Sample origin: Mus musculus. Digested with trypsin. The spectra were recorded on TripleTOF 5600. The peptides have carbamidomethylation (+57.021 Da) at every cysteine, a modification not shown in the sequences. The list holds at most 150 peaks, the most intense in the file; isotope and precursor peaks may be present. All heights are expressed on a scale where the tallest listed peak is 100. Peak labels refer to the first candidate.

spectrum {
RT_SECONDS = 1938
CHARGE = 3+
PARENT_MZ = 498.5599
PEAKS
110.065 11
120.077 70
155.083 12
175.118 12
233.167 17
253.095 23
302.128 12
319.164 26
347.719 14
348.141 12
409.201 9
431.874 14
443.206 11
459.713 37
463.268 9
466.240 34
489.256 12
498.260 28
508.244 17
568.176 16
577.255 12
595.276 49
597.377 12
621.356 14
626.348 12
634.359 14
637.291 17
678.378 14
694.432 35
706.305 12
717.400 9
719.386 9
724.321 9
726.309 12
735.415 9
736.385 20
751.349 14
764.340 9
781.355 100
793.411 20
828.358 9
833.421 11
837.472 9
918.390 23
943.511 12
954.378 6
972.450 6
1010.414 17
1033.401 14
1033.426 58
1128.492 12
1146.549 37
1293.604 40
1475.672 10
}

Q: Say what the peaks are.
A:
mz,ion
175.118,y1 +R
319.164,y3 +SG
466.240,y4 +F
595.276,y5 +E
724.321,y6 +E
781.355,y7 +G
918.390,y8 +H
459.713,y8^2
1033.426,y9 +D
1293.604,y11 +FI
706.305,y6-H2O
1128.492,y10-H2O
1010.414,b9-H2O
120.077,imm(F)

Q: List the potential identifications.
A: EAFIDHGEEFSGR
How sure: high
Lower-ranked matches: none close

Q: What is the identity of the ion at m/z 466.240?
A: Identity of m/z 466.240: y4 - the last 4 residues (FSGR), charge 1+.

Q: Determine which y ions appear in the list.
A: y1, y3, y4, y5, y6, y7, y8, y9 and y11.

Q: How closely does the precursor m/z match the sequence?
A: Theoretical m/z = 498.5600, thus error = -0.3 ppm.

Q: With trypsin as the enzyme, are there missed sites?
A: The peptide contains none.